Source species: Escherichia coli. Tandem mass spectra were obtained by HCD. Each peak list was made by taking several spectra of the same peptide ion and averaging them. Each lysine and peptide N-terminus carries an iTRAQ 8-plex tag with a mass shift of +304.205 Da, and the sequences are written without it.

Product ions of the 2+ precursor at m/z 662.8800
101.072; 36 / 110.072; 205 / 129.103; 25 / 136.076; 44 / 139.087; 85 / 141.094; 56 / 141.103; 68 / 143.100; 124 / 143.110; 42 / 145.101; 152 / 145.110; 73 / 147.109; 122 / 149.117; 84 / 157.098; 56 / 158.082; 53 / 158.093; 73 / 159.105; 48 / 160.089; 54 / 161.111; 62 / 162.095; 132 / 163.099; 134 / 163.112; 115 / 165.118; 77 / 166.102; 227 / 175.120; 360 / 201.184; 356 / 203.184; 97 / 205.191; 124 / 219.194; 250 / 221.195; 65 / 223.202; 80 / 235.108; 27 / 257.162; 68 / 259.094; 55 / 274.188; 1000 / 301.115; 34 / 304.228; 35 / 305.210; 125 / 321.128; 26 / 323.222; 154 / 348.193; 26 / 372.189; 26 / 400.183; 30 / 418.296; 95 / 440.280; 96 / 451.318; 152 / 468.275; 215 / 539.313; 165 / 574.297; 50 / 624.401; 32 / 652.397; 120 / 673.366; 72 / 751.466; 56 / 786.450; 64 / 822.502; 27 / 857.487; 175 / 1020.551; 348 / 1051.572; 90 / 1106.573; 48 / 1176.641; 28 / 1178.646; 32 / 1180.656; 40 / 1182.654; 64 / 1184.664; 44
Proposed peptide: YAIVANDVR (prob. 99%)
Theoretical neutral mass: 1323.7454 Da
Protein: DNA protection during starvation protein (dps, P0ABT2)
Protein positions: 125-133
Order taken from the database: N6-D7
What each peak is:
y1: 175.120
y2: 274.188
y5: 574.297
y6: 673.366
y7: 786.450
y8: 857.487
b1: 468.275
b2: 539.313
b3: 652.397
b4: 751.466
b5: 822.502
b7: 1051.572
y1-NH3: 158.093
y2-NH3: 257.162
y3-NH3: 372.189
a1: 440.280
a3: 624.401
AND internal: 301.115
VAND internal: 400.183
immonium Y: 136.076
tag ion: 305.210